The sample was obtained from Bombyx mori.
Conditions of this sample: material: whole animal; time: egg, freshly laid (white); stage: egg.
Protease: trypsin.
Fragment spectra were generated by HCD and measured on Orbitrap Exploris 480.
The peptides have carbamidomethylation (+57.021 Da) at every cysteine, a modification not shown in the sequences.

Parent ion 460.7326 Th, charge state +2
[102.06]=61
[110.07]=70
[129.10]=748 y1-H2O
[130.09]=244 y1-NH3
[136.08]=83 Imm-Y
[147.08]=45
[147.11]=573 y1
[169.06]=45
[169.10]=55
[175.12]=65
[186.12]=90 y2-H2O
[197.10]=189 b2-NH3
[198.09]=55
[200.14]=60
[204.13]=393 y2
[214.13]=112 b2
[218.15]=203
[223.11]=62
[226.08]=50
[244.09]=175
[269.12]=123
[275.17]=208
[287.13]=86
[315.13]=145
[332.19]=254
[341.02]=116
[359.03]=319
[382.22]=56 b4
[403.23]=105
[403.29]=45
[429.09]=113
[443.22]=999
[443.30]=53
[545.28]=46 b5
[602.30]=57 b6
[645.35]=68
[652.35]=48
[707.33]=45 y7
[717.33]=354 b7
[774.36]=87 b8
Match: GRPAYGDGK
Estimated confidence: almost certain, 99%
Alternatives: none in contention
Calculated monoisotopic mass: 919.4512 Da
Precursor mass error: -0.6 ppm
Intensity explained: 46%
Cleavages seen: 6 of 8
Observed mass: 919.451 Da
Specificity: one end was not made by the enzyme
Order taken from the database: G1-R2, P3-A4